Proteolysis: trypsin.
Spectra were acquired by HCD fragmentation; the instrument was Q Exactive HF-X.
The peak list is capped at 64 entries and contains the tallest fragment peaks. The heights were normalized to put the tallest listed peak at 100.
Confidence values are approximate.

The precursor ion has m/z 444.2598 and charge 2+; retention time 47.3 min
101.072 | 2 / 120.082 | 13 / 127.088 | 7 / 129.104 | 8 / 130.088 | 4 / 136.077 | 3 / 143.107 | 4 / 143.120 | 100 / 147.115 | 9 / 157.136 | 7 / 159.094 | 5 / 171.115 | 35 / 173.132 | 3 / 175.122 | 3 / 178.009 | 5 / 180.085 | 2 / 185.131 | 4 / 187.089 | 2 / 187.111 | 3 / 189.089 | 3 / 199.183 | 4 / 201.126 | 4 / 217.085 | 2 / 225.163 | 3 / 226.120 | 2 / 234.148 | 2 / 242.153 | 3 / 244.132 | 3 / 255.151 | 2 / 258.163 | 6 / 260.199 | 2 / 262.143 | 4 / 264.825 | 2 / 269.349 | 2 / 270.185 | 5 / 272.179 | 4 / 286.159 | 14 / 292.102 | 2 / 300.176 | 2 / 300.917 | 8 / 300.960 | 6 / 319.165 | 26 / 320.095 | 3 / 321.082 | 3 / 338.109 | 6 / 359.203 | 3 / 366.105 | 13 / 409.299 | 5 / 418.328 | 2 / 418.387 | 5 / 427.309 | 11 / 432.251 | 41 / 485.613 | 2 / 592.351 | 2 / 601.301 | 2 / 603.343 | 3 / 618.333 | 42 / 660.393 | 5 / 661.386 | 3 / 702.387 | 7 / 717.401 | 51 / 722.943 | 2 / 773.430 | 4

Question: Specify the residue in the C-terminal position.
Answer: K = lysine.

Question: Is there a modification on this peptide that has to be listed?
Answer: No, nothing to report.

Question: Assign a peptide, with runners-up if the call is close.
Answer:
* GIVWIGDK [secure, 99%]

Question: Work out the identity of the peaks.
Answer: y1-H2O = 129.10 | y1-NH3 = 130.09 | a2 = 143.12 | y1 = 147.12 | imm(W) = 159.09 | b2 = 171.12 | y2-H2O = 244.13 | internal VW-CO = 258.16 | y2 = 262.14 | b3 = 270.19 | internal WI-CO = 272.18 | internal VW = 286.16 | internal WI = 300.18 | y3 = 319.17 | y6²⁺ = 359.20 | y4 = 432.25 | y5-NH3 = 601.30 | y5 = 618.33 | y6 = 717.40

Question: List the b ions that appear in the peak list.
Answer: b2 and b3.

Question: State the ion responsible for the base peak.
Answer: That's a2 at m/z 143.120, in other words the first 2 residues (GI), charge 1+, minus CO.

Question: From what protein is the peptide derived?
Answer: 3-hydroxyacyl-[acyl-carrier-protein] dehydratase FabZ (fabZ, A0AB35FXX7, Leuconostoc gelidum), residues 123 to 130; it is shared, with other genes numbering 1.

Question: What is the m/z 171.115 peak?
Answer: Assignment for m/z 171.115: b2, i.e. the first 2 residues (GI), charge 1+.